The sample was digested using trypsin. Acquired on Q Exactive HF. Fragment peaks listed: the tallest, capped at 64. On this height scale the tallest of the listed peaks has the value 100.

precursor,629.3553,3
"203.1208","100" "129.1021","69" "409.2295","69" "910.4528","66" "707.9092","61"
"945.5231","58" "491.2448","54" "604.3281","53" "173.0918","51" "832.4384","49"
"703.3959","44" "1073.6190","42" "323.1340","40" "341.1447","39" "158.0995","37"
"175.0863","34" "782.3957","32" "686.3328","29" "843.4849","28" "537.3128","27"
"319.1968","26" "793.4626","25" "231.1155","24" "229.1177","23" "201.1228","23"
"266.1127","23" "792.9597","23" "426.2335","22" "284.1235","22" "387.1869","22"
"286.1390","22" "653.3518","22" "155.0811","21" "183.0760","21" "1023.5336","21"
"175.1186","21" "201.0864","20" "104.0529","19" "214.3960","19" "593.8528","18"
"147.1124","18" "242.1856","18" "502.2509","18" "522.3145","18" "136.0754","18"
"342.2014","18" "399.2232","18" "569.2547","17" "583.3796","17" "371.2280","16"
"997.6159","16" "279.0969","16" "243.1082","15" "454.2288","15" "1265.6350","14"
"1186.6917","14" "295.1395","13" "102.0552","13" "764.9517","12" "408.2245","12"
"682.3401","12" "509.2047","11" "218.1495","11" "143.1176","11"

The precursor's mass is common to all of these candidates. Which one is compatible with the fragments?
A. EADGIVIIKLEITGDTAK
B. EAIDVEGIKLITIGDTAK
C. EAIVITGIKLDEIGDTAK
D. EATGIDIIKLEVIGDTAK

D. Number of matched b and y ions: 6 for A, 7 for B, 7 for C and 16 for D.

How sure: 0.99
Labelled peaks: y1 = 147.1124, y2 = 218.1495, y3 = 319.1968, y5 = 491.2448, y6 = 604.3281, y7 = 703.3959, y8 = 832.4384, y9 = 945.5231, y10 = 1073.6190, y10 2+ = 537.3128, y11 = 1186.6917, y11 2+ = 593.8528, y13 2+ = 707.9092, y15 2+ = 792.9597, y16 2+ = 843.4849, b2 = 201.0864, y1-H2O = 129.1021, y2-NH3 = 201.1228, b2-H2O = 183.0760, b3-H2O = 284.1235, b4-H2O = 341.1447, b5-H2O = 454.2288, b6-H2O = 569.2547, b7-H2O = 682.3401, a1 = 102.0552, a2 = 173.0918, internal ID = 229.1177, internal IK = 242.1856, internal GID = 286.1390, internal IDI = 342.2014, internal KLE = 371.2280, internal TGID = 387.1869, internal GIDI = 399.2232, y15 2+ isotope = 793.4626
Likely interfering peptide: MVYDINQIQEMLPHR (3+, m/z 629.65): y1 = 175.1186, b2 = 231.1155, y3 = 409.2295, b4 = 509.2047, y4 = 522.3145, y5 = 653.3518, y6 = 782.3957, y7 = 910.4528, y8 = 1023.5336, y10 = 1265.6350